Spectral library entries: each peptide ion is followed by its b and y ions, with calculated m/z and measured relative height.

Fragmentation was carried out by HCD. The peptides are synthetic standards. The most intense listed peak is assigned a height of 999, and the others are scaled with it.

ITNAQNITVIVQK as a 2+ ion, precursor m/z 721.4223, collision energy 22
147.113	290	y1
215.139	330	b2
275.171	420	y2
329.182	310	b3
374.240	889	y3
400.219	480	b4
487.324	689	y4
521.816	90	y9++
528.278	260	b5
586.392	160	y5
614.356	749	y11++
642.321	250	b6
664.880	549	y12++
687.440	999	y6
755.405	310	b7
800.524	360	y7
914.567	929	y8
955.521	170	b9
1042.625	789	y9
1068.605	320	b10
1113.663	450	y10
1167.673	260	b11
1227.706	490	y11

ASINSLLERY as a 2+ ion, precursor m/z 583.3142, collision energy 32
159.076	170	b2
182.081	509	y1
272.160	100	b3
338.182	110	y2
467.225	200	y3
580.309	370	y4
693.393	270	y5
780.425	549	y6
894.468	999	y7
1007.552	200	y8

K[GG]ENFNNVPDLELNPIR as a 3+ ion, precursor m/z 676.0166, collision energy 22
175.119	10	y1
372.188	10	b2
374.175	20	b5++
385.256	50	y3
431.196	220	b6++
480.730	170	b7++
486.231	10	b3
499.299	70	y4
533.798	609	y9++
583.332	20	y10++
586.770	10	b9++
612.383	80	y5
633.299	30	b4
707.833	20	b11++
741.425	70	y6
747.342	60	b5
854.509	60	y7
861.385	400	b6
960.453	300	b7
969.536	60	y8
1066.589	999	y9
1172.533	10	b9

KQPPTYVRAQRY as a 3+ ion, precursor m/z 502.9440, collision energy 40
182.081	390	y1
257.161	60	b2
338.182	10	y2
396.727	10	y6++
478.259	20	y7++
521.296	20	b9++
528.783	40	y8++
537.278	30	y4
577.309	320	y9++
625.836	999	y10++
689.865	60	y11++
1153.611	20	y9

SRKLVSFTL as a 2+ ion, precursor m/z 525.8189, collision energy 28
132.102	200	y1
233.150	999	y2
244.140	50	b2
336.214	30	b6++
372.235	60	b3
380.218	60	y3
409.748	270	b7++
460.272	609	b8++
485.319	150	b4
566.318	20	y5
584.388	579	b5
671.420	270	b6
807.497	30	y7
818.488	839	b7
919.536	150	b8